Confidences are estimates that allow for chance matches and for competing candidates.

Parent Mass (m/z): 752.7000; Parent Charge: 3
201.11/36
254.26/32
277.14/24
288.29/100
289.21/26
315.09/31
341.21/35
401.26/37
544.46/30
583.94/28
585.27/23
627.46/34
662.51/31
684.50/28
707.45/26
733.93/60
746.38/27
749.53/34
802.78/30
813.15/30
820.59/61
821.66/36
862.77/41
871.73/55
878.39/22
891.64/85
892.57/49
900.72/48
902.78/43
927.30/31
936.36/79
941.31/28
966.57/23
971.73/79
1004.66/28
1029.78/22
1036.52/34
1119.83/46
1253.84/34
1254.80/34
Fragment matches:
- y2, 288.29
- y8, 900.72
- y9, 1029.78
- y10++, 583.94
- y11, 1253.84
- y11++, 627.46
- y15++, 871.73
- y16++, 936.36
- y17++, 971.73
- b6, 662.51
- b13++, 707.45
- b16++, 878.39
- y11 iso1, 1254.80
First choice: ANEAEFEVISHEGNNIVDIR (very high, 98%)
Modifications: none | Chemical formula: C96H150N28O35 | Calculated mass: 2255.0818 Da | Intensity explained: 37% | Bonds covered: 11 of 19 | Neutral mass: 2255.078 Da | Order not fixed by the main ion series: A1-E3, E7-I9, N14-I16, V17-D18, I19-R20

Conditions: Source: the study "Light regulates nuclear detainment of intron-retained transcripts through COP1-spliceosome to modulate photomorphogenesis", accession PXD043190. The material is from Arabidopsis thaliana. Sample details: genotype: DCS4 overexpression (Flag tag); treatment: immunoprecipitation bait DCS4 (Flag tag). Proteins were proteolysed with trypsin. Instrument and fragmentation method: Orbitrap Fusion, HCD. Low-resolution MS/MS; allow 0.5 m/z on fragment masses.